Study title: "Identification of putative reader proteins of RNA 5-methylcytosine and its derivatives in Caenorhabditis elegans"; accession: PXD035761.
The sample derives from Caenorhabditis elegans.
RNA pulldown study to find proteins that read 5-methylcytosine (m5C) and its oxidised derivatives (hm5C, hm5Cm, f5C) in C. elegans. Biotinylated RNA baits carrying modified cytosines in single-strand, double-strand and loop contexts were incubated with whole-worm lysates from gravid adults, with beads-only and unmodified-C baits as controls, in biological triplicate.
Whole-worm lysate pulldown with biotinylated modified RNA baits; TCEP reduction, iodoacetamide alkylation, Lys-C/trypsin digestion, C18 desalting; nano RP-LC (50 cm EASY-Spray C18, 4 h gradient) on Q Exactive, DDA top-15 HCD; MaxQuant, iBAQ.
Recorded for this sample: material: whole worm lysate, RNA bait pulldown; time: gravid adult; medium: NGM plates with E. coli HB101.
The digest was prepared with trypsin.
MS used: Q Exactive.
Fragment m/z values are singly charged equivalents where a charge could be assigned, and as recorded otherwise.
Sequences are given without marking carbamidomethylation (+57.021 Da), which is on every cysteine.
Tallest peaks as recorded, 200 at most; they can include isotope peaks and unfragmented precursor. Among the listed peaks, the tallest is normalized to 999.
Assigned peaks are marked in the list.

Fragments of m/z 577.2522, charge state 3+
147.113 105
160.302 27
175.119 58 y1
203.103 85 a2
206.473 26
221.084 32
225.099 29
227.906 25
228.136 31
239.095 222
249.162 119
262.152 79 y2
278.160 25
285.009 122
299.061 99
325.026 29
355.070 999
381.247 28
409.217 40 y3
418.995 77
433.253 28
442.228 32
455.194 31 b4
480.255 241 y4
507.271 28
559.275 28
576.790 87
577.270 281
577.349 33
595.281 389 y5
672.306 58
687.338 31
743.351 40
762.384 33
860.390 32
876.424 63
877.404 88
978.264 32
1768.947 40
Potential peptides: {"TESHSTTNNYDAFSR": "90%"}
Chemical formula: C71H104N22O29; Calculated mass: 1728.7340 Da; Precursor error: +0.5 ppm; Cleavages seen: 6 of 14; Protein match: RRM domain-containing protein (CELE_H05C05.1, H2L0A8); Taxon: Caenorhabditis elegans; Observed mass: 1728.735 Da